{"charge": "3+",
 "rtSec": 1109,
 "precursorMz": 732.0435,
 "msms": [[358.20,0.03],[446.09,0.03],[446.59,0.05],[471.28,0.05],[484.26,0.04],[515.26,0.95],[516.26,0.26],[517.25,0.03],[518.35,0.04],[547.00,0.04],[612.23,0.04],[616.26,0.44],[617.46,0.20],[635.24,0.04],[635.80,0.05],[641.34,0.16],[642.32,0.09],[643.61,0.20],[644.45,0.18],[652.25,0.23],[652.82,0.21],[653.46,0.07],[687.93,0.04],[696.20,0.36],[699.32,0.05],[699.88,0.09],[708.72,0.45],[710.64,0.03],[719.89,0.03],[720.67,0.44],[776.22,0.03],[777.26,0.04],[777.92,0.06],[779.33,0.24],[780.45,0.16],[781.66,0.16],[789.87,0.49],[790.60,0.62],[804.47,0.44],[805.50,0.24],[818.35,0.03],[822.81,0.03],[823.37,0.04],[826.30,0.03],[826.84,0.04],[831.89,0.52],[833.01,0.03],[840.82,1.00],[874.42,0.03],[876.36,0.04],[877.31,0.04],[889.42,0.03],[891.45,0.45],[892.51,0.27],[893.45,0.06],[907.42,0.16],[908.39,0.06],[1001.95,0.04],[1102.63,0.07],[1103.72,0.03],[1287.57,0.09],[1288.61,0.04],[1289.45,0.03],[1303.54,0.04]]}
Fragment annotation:
515.26  y4+
616.26  y5+ +T
779.33  y6+ +Y
907.42  y7+ +Q
518.35  y8++ +Q
1303.54  y11+ +PNG
652.25  y11++
696.20  y12++ +S
777.26  y13++ +Y
358.20  b1+ +(+229.16)-Q
471.28  b2+ +I
641.34  b4+ +GI
804.47  b5+ +Y
891.45  b6+ +S
1102.63  b8+ +PN
1287.57  b10+ +GQ
708.72  b11++ +Q
789.87  b12++ +Y
840.82  b13++ +T
874.42  b6-NH3+
699.32  b11-H2O++
516.26  y4+ 13C
642.32  b4+ 13C
805.50  b5+ 13C
892.51  b6+ 13C
908.39  y7+ 13C
1103.72  b8+ 13C
1288.61  b10+ 13C
Call: (+229.16)-QIGIYSPNGQQYTPQDR
Estimated confidence: 0.99
Modifications: a TMT 6/10/11-plex tag on the N-terminus; Formula: C93[13C]4H149N26[15N]O31; Precursor mass error: +3.2 ppm; Backbone bonds with an ion: 11 of 16; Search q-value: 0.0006; Source protein: Pyruvate dehydrogenase E1 component (aceE, P0AFG9); Location: 535-551; Order taken from the database: G3-I4, P7-N8, P14-R17

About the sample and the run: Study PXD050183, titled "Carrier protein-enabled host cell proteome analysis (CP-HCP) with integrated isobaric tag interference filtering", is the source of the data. The sample originates from Escherichia coli. Recorded for this sample: strain: DH5-alpha; material: cell lysate digest; medium: LB broth. Digestion: trypsin. Acquisition details: instrument Orbitrap Fusion, fragmentation CID. MS2 resolution: low (0.5 m/z tolerance).